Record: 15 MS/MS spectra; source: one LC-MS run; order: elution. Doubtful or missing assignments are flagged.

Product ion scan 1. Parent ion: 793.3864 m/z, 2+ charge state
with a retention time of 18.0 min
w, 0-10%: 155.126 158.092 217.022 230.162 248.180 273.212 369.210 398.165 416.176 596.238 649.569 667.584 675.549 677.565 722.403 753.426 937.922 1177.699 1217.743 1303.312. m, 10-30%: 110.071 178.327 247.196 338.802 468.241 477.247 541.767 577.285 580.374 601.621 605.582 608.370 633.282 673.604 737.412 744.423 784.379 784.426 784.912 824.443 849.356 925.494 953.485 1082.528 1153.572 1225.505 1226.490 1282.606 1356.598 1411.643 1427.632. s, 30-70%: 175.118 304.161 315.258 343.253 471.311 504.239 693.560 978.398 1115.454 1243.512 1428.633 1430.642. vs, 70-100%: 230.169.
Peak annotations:
| m/z | ion |
|---|---|
| 175.118 | y1 |
| 304.161 | y2 |
| 504.239 | y4 |
| 633.282 | y5 |
| 849.356 | y7 |
| 978.398 | y8 |
| 1115.454 | y9 |
| 1243.512 | y10 |
| 343.253 | b1 |
| 471.311 | b2 |
| 608.370 | b3 |
| 737.412 | b4 |
| 824.443 | b5 |
| 953.485 | b6 |
| 477.247 | b6^2 |
| 1082.528 | b7 |
| 541.767 | b7^2 |
| 1153.572 | b8 |
| 577.285 | b8^2 |
| 1282.606 | b9 |
| 1411.643 | b10 |
| 158.092 | y1-NH3 |
| 416.176 | y3-NH3 |
| 1225.505 | y10-H2O |
| 1226.490 | y10-NH3 |
| 468.241 | b6-H2O^2 |
| 315.258 | a1 |
| 580.374 | a3 |
| 925.494 | a6 |
| 784.379 | p-H2O^2 |
| 110.071 | imm(H) |
| 230.169 | whole tag |
Best match: [TMT6plex]-IQHESEEAEER (prob. 75%); alternatively another sequence or form (prob. 25%)

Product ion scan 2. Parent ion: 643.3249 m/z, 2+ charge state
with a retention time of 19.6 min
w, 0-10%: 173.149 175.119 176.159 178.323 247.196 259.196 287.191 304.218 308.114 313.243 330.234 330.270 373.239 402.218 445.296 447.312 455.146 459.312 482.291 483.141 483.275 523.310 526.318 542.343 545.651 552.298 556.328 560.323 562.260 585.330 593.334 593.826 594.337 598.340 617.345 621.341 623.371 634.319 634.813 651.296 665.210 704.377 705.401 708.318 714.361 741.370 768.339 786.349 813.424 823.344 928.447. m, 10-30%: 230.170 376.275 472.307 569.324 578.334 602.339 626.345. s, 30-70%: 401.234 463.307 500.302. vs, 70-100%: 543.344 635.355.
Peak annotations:
| m/z | ion |
|---|---|
| 376.275 | y1 |
| 463.307 | y2 |
| 578.334 | y3 |
| 635.355 | y4 |
| 786.349 | y5 |
| 287.191 | b1 |
| 401.234 | b2 |
| 500.302 | b3 |
| 651.296 | b4 |
| 708.318 | b5 |
| 823.344 | b6 |
| 445.296 | y2-H2O |
| 560.323 | y3-H2O |
| 617.345 | y4-H2O |
| 768.339 | y5-H2O |
| 482.291 | b3-H2O |
| 483.275 | b3-NH3 |
| 259.196 | a1 |
| 373.239 | a2 |
| 472.307 | a3 |
| 634.319 | p-H2O^2 |
| 634.813 | p-NH3^2 |
| 230.170 | whole tag |
Best match: [TMT6plex]-GNVC[Trioxidation]GDSK[TMT6plex] (prob. 90%)
Mods: a TMT 6/10/11-plex tag on the N-terminus, trioxidation on C4 and a TMT 6/10/11-plex tag on K8
Error: -2.6 ppm
Backbone bonds with an ion: 7 of 7
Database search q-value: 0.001
From protein: Elongation factor 1-alpha 2 (Eef1a2, P62631)
Protein positions: 323-330
Residues the ladder does not order: none

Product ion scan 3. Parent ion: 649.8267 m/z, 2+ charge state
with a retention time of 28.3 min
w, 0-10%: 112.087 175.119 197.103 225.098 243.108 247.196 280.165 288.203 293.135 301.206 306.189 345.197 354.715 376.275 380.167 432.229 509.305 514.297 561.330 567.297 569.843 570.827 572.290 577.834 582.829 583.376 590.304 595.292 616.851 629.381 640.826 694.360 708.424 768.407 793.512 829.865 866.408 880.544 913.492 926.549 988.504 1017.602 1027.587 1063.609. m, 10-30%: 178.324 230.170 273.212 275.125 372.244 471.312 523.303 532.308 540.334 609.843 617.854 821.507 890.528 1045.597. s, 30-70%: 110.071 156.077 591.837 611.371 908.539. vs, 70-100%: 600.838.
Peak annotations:
| m/z | ion |
|---|---|
| 156.077 | y1 |
| 293.135 | y2 |
| 380.167 | y3 |
| 590.304 | y5 |
| 301.206 | b1 |
| 372.244 | b2 |
| 471.312 | b3 |
| 572.290 | b9^2 |
| 275.125 | y2-H2O |
| 540.334 | b4-H3PO4 |
| 611.371 | b5-H3PO4 |
| 708.424 | b6-H3PO4 |
| 821.507 | b7-H3PO4 |
| 908.539 | b8-H3PO4 |
| 988.504 | b8-H2O |
| 1045.597 | b9-H3PO4 |
| 523.303 | b9-H3PO4^2 |
| 273.212 | a1 |
| 600.838 | p-H3PO4^2 |
| 640.826 | p-H2O^2 |
| 197.103 | internal-SH-CO |
| 225.098 | internal-SH |
| 110.071 | imm(H) |
| 230.170 | whole tag |
Best match: [TMT6plex]-AAVS[Phospho]APLSHH (prob. 99%)
Mods: a TMT 6/10/11-plex tag on the N-terminus and phosphorylation on S4
Error: +0.4 ppm
Backbone bonds with an ion: 7 of 9
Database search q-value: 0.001
From protein: Histidine-rich calcium-binding protein (Hrc, Q9WVE4)
Protein positions: 588-597
Residues the ladder does not order: S4-A5, P6-L7

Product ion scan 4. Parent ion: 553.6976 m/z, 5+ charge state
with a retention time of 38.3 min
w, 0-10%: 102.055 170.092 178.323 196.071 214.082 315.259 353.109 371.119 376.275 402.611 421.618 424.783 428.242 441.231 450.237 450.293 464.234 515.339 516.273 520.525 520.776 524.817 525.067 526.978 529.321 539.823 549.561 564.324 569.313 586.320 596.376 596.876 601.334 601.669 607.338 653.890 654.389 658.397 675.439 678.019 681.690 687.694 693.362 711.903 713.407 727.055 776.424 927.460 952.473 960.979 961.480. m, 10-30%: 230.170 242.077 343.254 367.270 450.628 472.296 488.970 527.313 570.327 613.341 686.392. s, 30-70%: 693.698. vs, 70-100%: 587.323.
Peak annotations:
| m/z | ion |
|---|---|
| 376.275 | y1 |
| 367.270 | y2^2 |
| 424.783 | y3^2 |
| 402.611 | y4^3 |
| 421.618 | y5^3 |
| 675.439 | y6^2 |
| 450.628 | y6^3 |
| 488.970 | y7^3 |
| 527.313 | y8^3 |
| 570.327 | y9^3 |
| 613.341 | y10^3 |
| 693.698 | y13^3 |
| 343.254 | b1 |
| 472.296 | b2 |
| 587.323 | b3 |
| 686.392 | b4 |
| 927.460 | b7 |
| 569.313 | b3-H2O |
| 315.259 | a1 |
| 658.397 | a4 |
| 242.077 | internal-GS[Dehydrated]D |
| 371.119 | internal-GS[Dehydrated]DE |
| 102.055 | imm(E) |
| 230.170 | whole tag |
Best match: [TMT6plex]-IEDVGS[Dehydrated]DEEDDSGK[TMT6plex]DK[TMT6plex]K[TMT6plex] (prob. 60%); alternatively [TMT6plex]-IEDVGSD[Dehydrated]EEDDSGK[TMT6plex]DK[TMT6plex]K[TMT6plex] (prob. 20%); alternatively another sequence or form (prob. 20%)
Too few site-determining ions to place the modification firmly.

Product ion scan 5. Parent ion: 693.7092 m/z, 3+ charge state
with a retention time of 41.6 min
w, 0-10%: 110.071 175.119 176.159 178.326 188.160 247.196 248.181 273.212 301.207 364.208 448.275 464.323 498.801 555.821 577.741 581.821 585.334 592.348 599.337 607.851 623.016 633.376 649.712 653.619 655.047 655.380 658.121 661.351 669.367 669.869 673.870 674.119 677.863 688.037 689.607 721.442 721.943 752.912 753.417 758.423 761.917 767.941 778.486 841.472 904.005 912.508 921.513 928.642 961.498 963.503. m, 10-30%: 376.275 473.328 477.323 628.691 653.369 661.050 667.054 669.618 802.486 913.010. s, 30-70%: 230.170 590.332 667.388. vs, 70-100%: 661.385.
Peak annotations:
| m/z | ion |
|---|---|
| 376.275 | y1 |
| 477.323 | y2 |
| 301.207 | b1 |
| 448.275 | b2 |
| 585.334 | b3 |
| 364.208 | b5^2 |
| 498.801 | b7^2 |
| 555.821 | b8^2 |
| 590.332 | b9-H3PO4^2 |
| 273.212 | a1 |
| 110.071 | imm(H) |
| 230.170 | whole tag |
Best match: [TMT6plex]-AFHAALRNS[Phospho]PINTK[TMT6plex] at M+1 (prob. 65%); alternatively another sequence or form (prob. 35%)

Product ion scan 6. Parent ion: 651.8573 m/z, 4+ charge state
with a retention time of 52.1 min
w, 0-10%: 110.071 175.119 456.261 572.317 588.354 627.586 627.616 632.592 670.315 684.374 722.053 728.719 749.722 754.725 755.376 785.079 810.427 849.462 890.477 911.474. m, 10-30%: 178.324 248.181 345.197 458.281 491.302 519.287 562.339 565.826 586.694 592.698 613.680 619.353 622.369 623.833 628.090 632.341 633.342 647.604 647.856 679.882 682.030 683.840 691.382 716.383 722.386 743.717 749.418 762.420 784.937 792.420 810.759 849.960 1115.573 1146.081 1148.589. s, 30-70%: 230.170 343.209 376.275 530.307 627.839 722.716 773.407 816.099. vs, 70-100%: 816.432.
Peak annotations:
| m/z | ion |
|---|---|
| 376.275 | y1 |
| 491.302 | y2 |
| 562.339 | y3 |
| 691.382 | y4 |
| 762.420 | y5 |
| 890.477 | y6 |
| 623.833 | y9^2 |
| 773.407 | y12^2 |
| 716.383 | y15^3 |
| 754.725 | y16^3 |
| 458.281 | b2 |
| 530.307 | b5^2 |
| 565.826 | b6^2 |
| 622.369 | b7^2 |
| 679.882 | b8^2 |
| 572.317 | b11^3 |
| 743.717 | b16^3 |
| 749.418 | b9-NH3^2 |
| 784.937 | b10-NH3^2 |
| 849.462 | b11-NH3^2 |
| 647.604 | p-NH3^4 |
| 230.170 | whole tag |
| 647.856 | p-NH3^4+i |
| 849.960 | b11-NH3^2+i |
Best match: [TMT6plex]-LDK[TMT6plex]EN[Deamidated]AIDRAEQAEADK[TMT6plex] (prob. 50%); alternatively [TMT6plex]-LDK[TMT6plex]EN[Deamidated]ALDRAEQAEADK[TMT6plex] (prob. 50%)
The I/L forms fit the peaks equally well.

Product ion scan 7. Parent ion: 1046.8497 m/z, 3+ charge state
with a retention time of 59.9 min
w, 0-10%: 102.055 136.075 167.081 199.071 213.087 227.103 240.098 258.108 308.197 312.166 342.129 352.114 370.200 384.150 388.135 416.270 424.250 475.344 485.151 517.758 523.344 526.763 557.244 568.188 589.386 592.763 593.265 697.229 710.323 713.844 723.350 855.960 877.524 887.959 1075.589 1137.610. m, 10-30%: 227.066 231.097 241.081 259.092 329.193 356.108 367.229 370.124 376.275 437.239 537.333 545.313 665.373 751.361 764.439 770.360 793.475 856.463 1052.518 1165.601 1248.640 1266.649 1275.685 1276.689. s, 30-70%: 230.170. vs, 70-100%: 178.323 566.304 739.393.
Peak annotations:
| m/z | ion |
|---|---|
| 329.193 | y3 |
| 367.229 | b1 |
| 424.250 | b2 |
| 537.333 | b3 |
| 739.393 | b5 |
| 370.200 | b5^2 |
| 1052.518 | b8 |
| 526.763 | b8^2 |
| 1165.601 | b9 |
| 1266.649 | b10 |
| 312.166 | y3-NH3 |
| 566.304 | y6-H3PO4 |
| 665.373 | y7-H3PO4 |
| 764.439 | y8-H3PO4 |
| 877.524 | y9-H3PO4 |
| 710.323 | y13-H2O^2 |
| 887.959 | y17-H3PO4^2 |
| 517.758 | b8-H2O^2 |
| 1248.640 | b10-H2O |
| 1137.610 | a9 |
| 308.197 | internal-PPI |
| 102.055 | imm(E) |
| 230.170 | whole tag |
Best match: [TMT6plex]-HGLSDPSEITPPIQAQ[Deamidated]DM[Oxidation]IVVPS[Phospho]APGR (prob. 35%); alternatively [TMT6plex]-HGLSDPSEITPPIQ[Deamidated]AQDM[Oxidation]IVVPS[Phospho]APGR (prob. 25%); alternatively [TMT6plex]-HGLSDPSEITPPIQAQDM[Oxidation]IVVPS[Phospho]APGR at M+1 (prob. 25%)
A deamidated peptide is hard to tell from a heavier isotope of the unmodified one.
From protein: Myomesin 2 (Myom2, Q14BI5)
Protein positions: 591-617

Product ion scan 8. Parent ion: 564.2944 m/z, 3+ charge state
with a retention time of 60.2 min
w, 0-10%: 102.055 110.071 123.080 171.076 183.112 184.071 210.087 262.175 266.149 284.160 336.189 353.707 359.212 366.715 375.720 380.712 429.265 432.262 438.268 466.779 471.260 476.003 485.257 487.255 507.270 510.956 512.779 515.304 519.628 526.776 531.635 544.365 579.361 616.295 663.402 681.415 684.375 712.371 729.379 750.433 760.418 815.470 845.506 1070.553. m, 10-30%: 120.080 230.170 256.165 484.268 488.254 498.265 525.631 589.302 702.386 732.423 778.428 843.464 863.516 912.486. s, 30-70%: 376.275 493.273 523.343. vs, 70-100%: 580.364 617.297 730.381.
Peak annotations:
| m/z | ion |
|---|---|
| 376.275 | y1 |
| 523.343 | y2 |
| 262.175 | y2^2 |
| 580.364 | y3 |
| 681.415 | y4 |
| 359.212 | b1 |
| 488.254 | b2 |
| 617.297 | b3 |
| 730.381 | b4 |
| 843.464 | b5 |
| 663.402 | y4-H2O |
| 750.433 | y5-H3PO4 |
| 375.720 | y5-H3PO4^2 |
| 863.516 | y6-H3PO4 |
| 432.262 | y6-H3PO4^2 |
| 712.371 | b4-H2O |
| 912.486 | b6-H3PO4 |
| 1070.553 | b8-H3PO4 |
| 589.302 | a3 |
| 702.386 | a4 |
| 815.470 | a5 |
| 531.635 | p-H3PO4^3 |
| 485.257 | internal-EQ[Deamidated]LL |
| 102.055 | imm(E) |
| 120.080 | imm(F) |
| 230.170 | whole tag |
Best match: [TMT6plex]-EEQ[Deamidated]LLS[Phospho]TGFK[TMT6plex] (prob. 90%)
Mods: a TMT 6/10/11-plex tag on the N-terminus, deamidation on Q3, phosphorylation on S6 and a TMT 6/10/11-plex tag on K10
Error: -1.1 ppm
Backbone bonds with an ion: 9 of 9
From protein: Titin (Ttn, A2ASS6)
Protein positions: 3281-3290
Residues the ladder does not order: none

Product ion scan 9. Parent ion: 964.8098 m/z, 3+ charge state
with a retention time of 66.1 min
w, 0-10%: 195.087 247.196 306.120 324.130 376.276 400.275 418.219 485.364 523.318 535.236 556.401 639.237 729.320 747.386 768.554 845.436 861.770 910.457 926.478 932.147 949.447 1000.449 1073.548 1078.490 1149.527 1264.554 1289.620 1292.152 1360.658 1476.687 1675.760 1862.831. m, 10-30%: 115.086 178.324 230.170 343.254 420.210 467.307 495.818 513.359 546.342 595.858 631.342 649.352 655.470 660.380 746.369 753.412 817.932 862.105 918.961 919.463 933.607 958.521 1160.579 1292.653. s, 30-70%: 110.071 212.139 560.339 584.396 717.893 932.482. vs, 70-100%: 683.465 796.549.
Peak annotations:
| m/z | ion |
|---|---|
| 343.254 | b1 |
| 400.275 | b2 |
| 513.359 | b3 |
| 584.396 | b4 |
| 683.465 | b5 |
| 796.549 | b6 |
| 933.607 | b7 |
| 467.307 | b7^2 |
| 495.818 | b8^2 |
| 560.339 | b9^2 |
| 595.858 | b10^2 |
| 1675.760 | y16-H3PO4 |
| 1073.548 | b19-NH3^2 |
| 485.364 | a3 |
| 556.401 | a4 |
| 655.470 | a5 |
| 768.554 | a6 |
| 932.147 | p-H3PO4^3 |
| 195.087 | internal-HG |
| 306.120 | internal-HGE-H2O |
| 324.130 | internal-HGE |
| 110.071 | imm(H) |
| 230.170 | whole tag |
Best match: [TMT6plex]-LGIAVIHGEAQDAESDLVDGRHS[Phospho]PP (prob. 45%); alternatively [TMT6plex]-LGIAVIHGEAQDAES[Phospho]DLVDGRHSPP (prob. 45%)
Too few site-determining ions to place the modification firmly.
From protein: Phosphoribosyl pyrophosphate synthase-associated protein 2 (Prpsap2, Q8R574)
Protein positions: 205-229

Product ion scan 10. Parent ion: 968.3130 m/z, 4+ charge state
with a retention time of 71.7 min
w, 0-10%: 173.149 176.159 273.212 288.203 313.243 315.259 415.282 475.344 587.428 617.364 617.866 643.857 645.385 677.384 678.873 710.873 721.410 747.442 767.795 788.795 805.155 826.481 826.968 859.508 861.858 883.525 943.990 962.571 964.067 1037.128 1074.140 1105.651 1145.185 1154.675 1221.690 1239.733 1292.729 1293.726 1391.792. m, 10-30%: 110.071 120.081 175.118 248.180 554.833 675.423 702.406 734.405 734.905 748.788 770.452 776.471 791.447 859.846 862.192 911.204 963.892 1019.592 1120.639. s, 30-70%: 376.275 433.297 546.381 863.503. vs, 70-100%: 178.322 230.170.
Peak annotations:
| m/z | ion |
|---|---|
| 376.275 | y1 |
| 433.297 | y2 |
| 546.381 | y3 |
| 675.423 | y4 |
| 776.471 | y5 |
| 863.503 | y6 |
| 962.571 | y7 |
| 1019.592 | y8 |
| 1120.639 | y9 |
| 1221.690 | y10 |
| 1292.729 | y11 |
| 1391.792 | y12 |
| 587.428 | b1 |
| 554.833 | b5^2 |
| 677.384 | b8^2 |
| 734.905 | b9^2 |
| 791.447 | b10^2 |
| 1154.675 | b16^2 |
| 1239.733 | b18^2 |
| 859.846 | b19^3 |
| 883.525 | b20^3 |
| 120.081 | imm(F) |
| 230.170 | whole tag |
| 1293.726 | y11+i |
Best match: [TMT6plex]-K[TMT6plex]NM[Oxidation]LFSGTN[Deamidated]IAAGK[TMT6plex]AVGIVATTGVSTEIGK[TMT6plex] at M+1 (prob. 85%); alternatively [TMT6plex]-K[TMT6plex]NM[Oxidation]LFSGTNIAAGK[TMT6plex]AVGIVATTGVSTEIGK[TMT6plex] at M+2 (prob. 5%)
A deamidated peptide is hard to tell from a heavier isotope of the unmodified one.
Mods: a TMT 6/10/11-plex tag on the N-terminus, a TMT 6/10/11-plex tag on K1, oxidation on M3, deamidation on N9, a TMT 6/10/11-plex tag on K14 and a TMT 6/10/11-plex tag on K30
Backbone bonds with an ion: 18 of 29
From protein: Sarcoplasmic/endoplasmic reticulum calcium ATPase 1 (Atp2a1, Q8R429)
Protein positions: 205-234
Residues the ladder does not order: N2-F5, S6-T8, A11-V16, G17-I18

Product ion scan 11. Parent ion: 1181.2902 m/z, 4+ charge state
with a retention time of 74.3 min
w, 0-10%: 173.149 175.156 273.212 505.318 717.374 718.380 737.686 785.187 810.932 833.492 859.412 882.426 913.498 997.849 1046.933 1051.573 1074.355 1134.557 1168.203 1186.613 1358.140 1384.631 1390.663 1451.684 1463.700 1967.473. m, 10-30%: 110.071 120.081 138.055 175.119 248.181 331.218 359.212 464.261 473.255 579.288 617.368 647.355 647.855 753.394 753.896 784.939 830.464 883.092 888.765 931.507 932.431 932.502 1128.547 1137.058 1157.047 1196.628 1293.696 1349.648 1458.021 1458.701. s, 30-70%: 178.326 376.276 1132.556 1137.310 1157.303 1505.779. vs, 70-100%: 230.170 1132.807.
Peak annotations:
| m/z | ion |
|---|---|
| 175.119 | y1 |
| 464.261 | y4 |
| 579.288 | y5 |
| 1051.573 | y7 |
| 1293.696 | y9 |
| 647.355 | y9^2 |
| 1505.779 | y11 |
| 753.394 | y11^2 |
| 1384.631 | y31^3 |
| 359.212 | b1 |
| 473.255 | b2 |
| 717.374 | b4 |
| 830.464 | b5 |
| 931.507 | b6 |
| 1196.628 | b8 |
| 913.498 | b6-H2O |
| 331.218 | a1 |
| 110.071 | imm(H) |
| 120.081 | imm(F) |
| 230.170 | whole tag |
| 647.855 | y9^2+i |
| 718.380 | b4+i |
| 753.896 | y11^2+i |
| 932.502 | b6+i |
Best match: [TMT6plex]-ENPFLTHQHGK[TMT6plex]DS[Phospho]ES[Phospho]EDEAAC[Methylthio]LLPDLEK[TMT6plex]DDFAAR at M+1 (prob. 90%)
Mods: a TMT 6/10/11-plex tag on the N-terminus, a TMT 6/10/11-plex tag on K11, phosphorylation on S13, phosphorylation on S15, methylthio (MMTS) blocking on C21 and a TMT 6/10/11-plex tag on K28
Backbone bonds with an ion: 13 of 33
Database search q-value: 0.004
From protein: LIM and calponin homology domains 1 (Limch1, A0A571BG24)
Protein positions: 418-451
Residues the ladder does not order: H7-Q8, H9-L23, P24-D25, L26-E27, K28-D29, F31-A33

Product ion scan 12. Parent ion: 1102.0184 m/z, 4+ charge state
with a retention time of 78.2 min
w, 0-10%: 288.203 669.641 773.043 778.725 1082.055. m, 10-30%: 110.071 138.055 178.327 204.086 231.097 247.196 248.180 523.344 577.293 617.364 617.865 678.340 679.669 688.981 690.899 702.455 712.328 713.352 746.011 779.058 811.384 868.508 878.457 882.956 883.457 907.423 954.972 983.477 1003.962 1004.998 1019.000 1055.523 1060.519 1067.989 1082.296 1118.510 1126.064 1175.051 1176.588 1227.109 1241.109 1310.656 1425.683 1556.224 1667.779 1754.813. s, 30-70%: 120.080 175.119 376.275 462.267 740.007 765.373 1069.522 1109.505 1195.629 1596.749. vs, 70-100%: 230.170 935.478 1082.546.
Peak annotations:
| m/z | ion |
|---|---|
| 175.119 | y1 |
| 462.267 | y4 |
| 577.293 | y5 |
| 678.340 | y6 |
| 765.373 | y7 |
| 878.457 | y8 |
| 935.478 | y9 |
| 1082.546 | y10 |
| 1195.629 | y11 |
| 1310.656 | y12 |
| 1425.683 | y13 |
| 713.352 | y13^2 |
| 1596.749 | y15 |
| 1667.779 | y16 |
| 1754.813 | y17 |
| 702.455 | b2 |
| 1003.962 | b12^2 |
| 669.641 | b12^3 |
| 1067.989 | b14^2 |
| 712.328 | b14^3 |
| 1118.510 | b15^2 |
| 746.011 | b15^3 |
| 1175.051 | b16^2 |
| 954.972 | b12-H3PO4^2 |
| 983.477 | b13-H3PO4^2 |
| 1019.000 | b14-H3PO4^2 |
| 1069.522 | b15-H3PO4^2 |
| 1109.505 | b15-H2O^2 |
| 1126.064 | b16-H3PO4^2 |
| 1176.588 | b17-H3PO4^2 |
| 1241.109 | b18-H3PO4^2 |
| 1556.224 | b25-H3PO4^2 |
| 231.097 | internal-TE |
| 120.080 | imm(F) |
| 230.170 | whole tag |
Best match: [TMT6plex]-K[TMT6plex]DS[Phospho]C[Methylthio]N[Deamidated]AEREFLQGATITEASAGNDDIFGLSTDSLSR at M+1 (prob. 65%); alternatively [TMT6plex]-K[TMT6plex]DS[Phospho]C[Methylthio]NAEREFLQ[Deamidated]GATITEASAGNDDIFGLSTDSLSR at M+1 (prob. 25%)
From protein: Rab-3A-interacting protein (Rab3ip, Q68EF0)
Protein positions: 109-144

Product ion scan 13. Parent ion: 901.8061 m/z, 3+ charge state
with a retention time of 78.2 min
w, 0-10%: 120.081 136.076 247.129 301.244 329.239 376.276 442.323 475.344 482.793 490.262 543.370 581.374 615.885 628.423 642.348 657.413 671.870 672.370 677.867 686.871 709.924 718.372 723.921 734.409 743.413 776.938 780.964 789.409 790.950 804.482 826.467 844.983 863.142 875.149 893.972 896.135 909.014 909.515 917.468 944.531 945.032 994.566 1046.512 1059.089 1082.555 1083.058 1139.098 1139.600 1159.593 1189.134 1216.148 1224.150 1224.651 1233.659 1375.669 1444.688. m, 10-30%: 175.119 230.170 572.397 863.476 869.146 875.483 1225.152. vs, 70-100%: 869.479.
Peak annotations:
| m/z | ion |
|---|---|
| 175.119 | y1 |
| 490.262 | y4 |
| 718.372 | y6 |
| 789.409 | y7 |
| 917.468 | y8 |
| 1046.512 | y9 |
| 1159.593 | y10 |
| 1375.669 | y12 |
| 329.239 | b1 |
| 442.323 | b2 |
| 543.370 | b3 |
| 657.413 | b4 |
| 804.482 | b5 |
| 581.374 | b6^2 |
| 893.972 | b11^2 |
| 1444.688 | y13-H3PO4 |
| 1082.555 | y17-H3PO4^2 |
| 1139.098 | y18-H3PO4^2 |
| 615.885 | b7-H3PO4^2 |
| 723.921 | b9-H3PO4^2 |
| 844.983 | b11-H3PO4^2 |
| 909.014 | b12-H3PO4^2 |
| 944.531 | b13-H3PO4^2 |
| 1216.148 | b18-H3PO4^2 |
| 301.244 | a1 |
| 869.146 | p-H3PO4^3 |
| 896.135 | p-NH3^3 |
| 120.081 | imm(F) |
| 230.170 | whole tag |
| 909.515 | b12-H3PO4^2+i |
| 945.032 | b13-H3PO4^2+i |
| 1083.058 | y17-H3PO4^2+i |
| 1139.600 | y18-H3PO4^2+i |
Best match: [TMT6plex]-VLTNFK[TMT6plex]S[Phospho]SEIEQAVQ[Deamidated]SLDR (prob. 90%)
Mods: a TMT 6/10/11-plex tag on the N-terminus, a TMT 6/10/11-plex tag on K6, phosphorylation on S7 and deamidation on Q15
Error: +1.1 ppm
Backbone bonds with an ion: 14 of 18
From protein: Actin-related protein 2/3 complex subunit 5-like protein (Arpc5l, Q9D898)
Protein positions: 84-102
Residues the ladder does not order: S8-E9, V14-Q15, S16-D18

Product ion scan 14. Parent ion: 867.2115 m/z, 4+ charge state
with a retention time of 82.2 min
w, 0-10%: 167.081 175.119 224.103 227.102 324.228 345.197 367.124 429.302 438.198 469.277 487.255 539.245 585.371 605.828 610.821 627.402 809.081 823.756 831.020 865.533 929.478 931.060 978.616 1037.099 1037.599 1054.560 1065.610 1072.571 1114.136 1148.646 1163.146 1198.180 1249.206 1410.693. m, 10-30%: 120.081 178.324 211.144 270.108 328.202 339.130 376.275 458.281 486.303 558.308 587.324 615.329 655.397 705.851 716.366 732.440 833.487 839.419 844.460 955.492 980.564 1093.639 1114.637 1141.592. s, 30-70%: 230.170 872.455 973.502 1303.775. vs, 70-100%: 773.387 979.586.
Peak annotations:
| m/z | ion |
|---|---|
| 175.119 | y1 |
| 486.303 | y4 |
| 585.371 | y5 |
| 732.440 | y6 |
| 833.487 | y7 |
| 980.564 | y8 |
| 1093.639 | y9 |
| 1303.775 | y11 |
| 831.020 | y12^2 |
| 931.060 | y14^2 |
| 979.586 | y15^2 |
| 1037.099 | y16^2 |
| 1065.610 | y17^2 |
| 1114.136 | y18^2 |
| 345.197 | b1 |
| 458.281 | b2 |
| 587.324 | b3 |
| 716.366 | b4 |
| 773.387 | b5 |
| 872.455 | b6 |
| 469.277 | y4-NH3 |
| 1148.646 | y19-H2O^2 |
| 1198.180 | y20-H2O^2 |
| 955.492 | b7-H3PO4 |
| 1054.560 | b8-H3PO4 |
| 1141.592 | b9-H3PO4 |
| 1410.693 | b12-H3PO4 |
| 844.460 | a6 |
| 211.144 | internal-PL |
| 227.102 | internal-PE |
| 270.108 | internal-PGD |
| 324.228 | internal-PLI |
| 429.302 | internal-AK[TMT6plex] |
| 655.397 | internal-PEAK[TMT6plex] |
| 865.533 | internal-PEAK[TMT6plex]PL |
| 120.081 | imm(F) |
| 230.170 | whole tag |
| 1037.599 | y16^2+i |
| 1114.637 | y18^2+i |
Best match: [TMT6plex]-N[Deamidated]LEEGVT[Phospho]VSPGDPEAK[TMT6plex]PLIFTFVPTLR (prob. 90%)
Mods: a TMT 6/10/11-plex tag on the N-terminus, deamidation on N1, phosphorylation on T7 and a TMT 6/10/11-plex tag on K16
Error: -2.3 ppm
Backbone bonds with an ion: 20 of 26
From protein: Isoform 4 of Muscular LMNA-interacting protein (Mlip, Q5FW52-4)
Protein positions: 17-43
Residues the ladder does not order: T7-S9, E14-A15, P17-L18, P24-L26

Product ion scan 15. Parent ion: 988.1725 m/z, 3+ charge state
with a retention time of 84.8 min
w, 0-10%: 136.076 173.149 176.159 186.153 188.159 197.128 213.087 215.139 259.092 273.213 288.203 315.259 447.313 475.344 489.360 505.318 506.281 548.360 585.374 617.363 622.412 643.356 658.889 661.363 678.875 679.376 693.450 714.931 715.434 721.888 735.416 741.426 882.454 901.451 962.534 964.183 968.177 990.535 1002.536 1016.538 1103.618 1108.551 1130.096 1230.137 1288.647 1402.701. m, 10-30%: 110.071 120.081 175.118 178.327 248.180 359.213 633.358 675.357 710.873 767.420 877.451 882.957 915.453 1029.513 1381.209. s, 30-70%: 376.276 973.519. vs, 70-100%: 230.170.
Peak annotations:
| m/z | ion |
|---|---|
| 376.276 | y1 |
| 489.360 | y2 |
| 962.534 | y6 |
| 633.358 | y8^2 |
| 359.213 | b1 |
| 506.281 | b2 |
| 877.451 | b5 |
| 990.535 | b6 |
| 1103.618 | b7 |
| 120.081 | imm(F) |
| 230.170 | whole tag |
Best match: [TMT6plex]-Q[Deamidated]FLEELLTTQC[Methylthio]DRFSQEEIK[TMT6plex] (prob. 99%)
Mods: a TMT 6/10/11-plex tag on the N-terminus, deamidation on Q1, methylthio (MMTS) blocking on C11 and a TMT 6/10/11-plex tag on K20
Error: +2.9 ppm
Backbone bonds with an ion: 9 of 19
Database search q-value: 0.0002
Residues the ladder does not order: L3-E5, T8-D12, R13-F14, S15-E18

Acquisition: Organism of origin: Mus musculus. Recorded for this sample: strain: C57BL/6J; material: quadriceps muscle; extract: TiO2 phosphopeptide enrichment (acetyl-lysine flow-through); sex: female; mixed groups: young, aged, aged + Corylin, pooled reference. Digestion protease: trypsin. Measurements were performed with Orbitrap Fusion Lumos as the instrument.